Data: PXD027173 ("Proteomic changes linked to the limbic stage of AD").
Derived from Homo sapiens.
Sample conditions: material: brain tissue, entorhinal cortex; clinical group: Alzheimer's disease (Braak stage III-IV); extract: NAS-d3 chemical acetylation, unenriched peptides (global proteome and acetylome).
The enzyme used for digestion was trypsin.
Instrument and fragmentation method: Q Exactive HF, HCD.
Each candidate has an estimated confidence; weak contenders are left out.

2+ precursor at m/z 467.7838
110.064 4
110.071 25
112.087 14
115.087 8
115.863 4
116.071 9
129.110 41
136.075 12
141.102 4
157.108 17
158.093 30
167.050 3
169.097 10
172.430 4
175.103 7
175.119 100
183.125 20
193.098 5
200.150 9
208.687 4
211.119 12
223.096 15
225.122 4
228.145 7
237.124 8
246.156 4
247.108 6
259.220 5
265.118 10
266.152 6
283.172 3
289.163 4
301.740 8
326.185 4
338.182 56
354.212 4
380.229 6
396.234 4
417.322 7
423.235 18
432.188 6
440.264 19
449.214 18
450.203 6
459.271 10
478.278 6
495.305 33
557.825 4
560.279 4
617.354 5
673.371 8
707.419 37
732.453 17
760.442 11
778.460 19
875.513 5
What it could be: {"RAPAVPPAR": 0.99}
PTMs: none
Elemental formula: C41H71N15O10
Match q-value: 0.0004
Source protein: Dynamin-1 (DNM1, Q05193)
Location: 784-792
Taxon: Homo sapiens
Observed mass: 933.553 Da
Peak assignments: y1 175.119, y7 707.419, b5 495.305, y1-NH3 158.093, y8 778.460, y4 440.264, y4-NH3 423.235, a8 732.453, y1-H2O 157.108, R-NH3 immonium 112.087, b2-NH3 211.119, b8 760.442, parent-NH3(2+) 459.271, AP internal 169.097, a2 200.150, b2 228.145, PPA internal 266.152, b5-NH3 478.278, AP-CO internal 141.102, y7(2+) 354.212, b4 396.234, y3-NH3 326.185, y2 246.156